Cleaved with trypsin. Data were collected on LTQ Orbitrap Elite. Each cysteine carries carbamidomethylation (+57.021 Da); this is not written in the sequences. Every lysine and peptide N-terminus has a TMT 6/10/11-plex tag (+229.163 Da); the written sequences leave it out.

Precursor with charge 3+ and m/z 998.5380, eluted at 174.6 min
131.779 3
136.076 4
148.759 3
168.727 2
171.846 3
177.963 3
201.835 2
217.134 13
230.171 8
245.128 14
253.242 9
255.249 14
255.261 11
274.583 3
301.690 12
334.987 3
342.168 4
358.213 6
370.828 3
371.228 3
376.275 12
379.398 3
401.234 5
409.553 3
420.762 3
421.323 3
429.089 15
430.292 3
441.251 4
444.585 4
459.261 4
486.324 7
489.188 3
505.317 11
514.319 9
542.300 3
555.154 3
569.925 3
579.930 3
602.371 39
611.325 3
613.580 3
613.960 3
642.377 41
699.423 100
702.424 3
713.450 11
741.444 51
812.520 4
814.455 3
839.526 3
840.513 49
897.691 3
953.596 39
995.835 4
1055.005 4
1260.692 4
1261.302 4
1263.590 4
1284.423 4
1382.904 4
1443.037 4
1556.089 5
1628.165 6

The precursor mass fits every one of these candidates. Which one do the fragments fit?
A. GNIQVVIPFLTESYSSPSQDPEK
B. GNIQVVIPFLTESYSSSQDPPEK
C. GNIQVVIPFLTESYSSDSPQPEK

Choice B (GNIQVVIPFLTESYSSSQDPPEK). A count of matched b and y ions gives 10 for A, 12 for B and 10 for C.

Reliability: almost certain, 99%
What each peak is:
| m/z | ion |
|---|---|
| 376.275 | y1+ +K |
| 505.317 | y2+ +E |
| 602.371 | y3+ +P |
| 301.690 | y3++ |
| 699.423 | y4+ +P |
| 814.455 | y5+ +D |
| 401.234 | b2+ +GN |
| 514.319 | b3+ +I |
| 642.377 | b4+ +Q |
| 741.444 | b5+ +V |
| 840.513 | b6+ +V |
| 953.596 | b7+ +I |
| 486.324 | a3+ |
| 713.450 | a5+ |
| 812.520 | a6+ |
| 217.134 | int(PF-CO) |
| 245.128 | int(PF) |
| 358.213 | int(IPF) |
| 459.261 | int(PFLT) |
| 136.076 | imm. Y |
| 230.171 | intact tag |